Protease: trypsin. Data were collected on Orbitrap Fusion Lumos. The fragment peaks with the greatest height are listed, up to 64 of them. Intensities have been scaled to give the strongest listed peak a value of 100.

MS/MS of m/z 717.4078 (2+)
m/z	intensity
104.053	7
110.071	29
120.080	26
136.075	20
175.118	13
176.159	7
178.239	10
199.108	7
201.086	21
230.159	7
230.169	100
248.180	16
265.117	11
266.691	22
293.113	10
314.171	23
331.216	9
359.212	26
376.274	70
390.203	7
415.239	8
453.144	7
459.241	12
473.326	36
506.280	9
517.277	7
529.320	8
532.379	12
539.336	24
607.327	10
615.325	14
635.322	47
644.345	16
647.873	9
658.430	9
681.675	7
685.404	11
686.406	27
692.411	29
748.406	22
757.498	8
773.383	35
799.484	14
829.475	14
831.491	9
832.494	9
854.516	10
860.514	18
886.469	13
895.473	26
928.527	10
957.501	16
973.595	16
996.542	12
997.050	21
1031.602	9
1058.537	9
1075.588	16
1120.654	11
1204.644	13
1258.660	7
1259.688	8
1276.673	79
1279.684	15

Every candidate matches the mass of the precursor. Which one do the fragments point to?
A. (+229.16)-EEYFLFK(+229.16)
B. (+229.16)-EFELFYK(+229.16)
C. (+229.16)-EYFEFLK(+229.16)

B fits best.

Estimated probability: 99%
Ions assigned: immonium F at 120.080 | immonium Y at 136.075 | cleaved tag at 230.169 | a1 at 331.216 | b1 at 359.212 | y1 at 376.274 | int FEL at 390.203 | b2 at 506.280 | y2 at 539.336 | a3 at 607.327 | b3 at 635.322 | y3 at 686.406 | b4 at 748.406 | y4 at 799.484 | b5 at 895.473 | y5 at 928.527 | b6 at 1058.537